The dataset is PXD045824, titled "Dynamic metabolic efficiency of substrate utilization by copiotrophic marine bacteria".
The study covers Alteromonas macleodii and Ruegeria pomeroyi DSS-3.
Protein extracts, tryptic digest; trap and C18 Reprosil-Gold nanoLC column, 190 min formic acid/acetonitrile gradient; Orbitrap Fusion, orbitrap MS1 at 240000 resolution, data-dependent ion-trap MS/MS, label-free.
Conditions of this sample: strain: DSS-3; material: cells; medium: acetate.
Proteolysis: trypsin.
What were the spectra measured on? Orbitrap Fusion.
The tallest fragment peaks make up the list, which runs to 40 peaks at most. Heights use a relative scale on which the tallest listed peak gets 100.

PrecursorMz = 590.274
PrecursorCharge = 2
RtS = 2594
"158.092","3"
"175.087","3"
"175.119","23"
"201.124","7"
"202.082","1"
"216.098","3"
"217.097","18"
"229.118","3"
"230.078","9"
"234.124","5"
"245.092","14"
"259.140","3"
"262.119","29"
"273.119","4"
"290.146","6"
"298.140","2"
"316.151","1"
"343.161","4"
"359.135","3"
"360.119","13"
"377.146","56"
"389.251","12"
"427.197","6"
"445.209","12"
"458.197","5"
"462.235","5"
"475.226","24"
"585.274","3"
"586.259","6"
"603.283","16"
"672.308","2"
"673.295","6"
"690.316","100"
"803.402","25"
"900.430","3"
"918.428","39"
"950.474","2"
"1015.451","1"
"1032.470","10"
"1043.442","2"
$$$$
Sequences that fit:
* FNDISQGQDR - confident
Elemental formula: C48H74N16O19
Theoretical neutral mass: 1178.5316 Da
Explained intensity: 87%
Bonds covered: 8 of 9
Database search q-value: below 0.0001
Order taken from the database: G7-Q8
Assignments: 158.092 = y1-NH3, 175.119 = y1, 201.124 = int IS, 202.082 = int ND-CO, 216.098 = int SQ, 229.118 = int DI, 230.078 = int ND, 234.124 = a2, 245.092 = b2-NH3, 262.119 = b2, 273.119 = y2-NH3, 290.146 = y2, 298.140 = int DIS-H2O, 316.151 = int DIS, 343.161 = int NDI, 359.135 = b3-H2O, 360.119 = b3-NH3, 377.146 = b3, 458.197 = y4-NH3, 475.226 = y4, 585.274 = y5-H2O, 586.259 = y5-NH3, 603.283 = y5, 672.308 = y6-H2O, 673.295 = y6-NH3, 690.316 = y6, 803.402 = y7, 918.428 = y8, 1015.451 = y9-NH3, 1032.470 = y9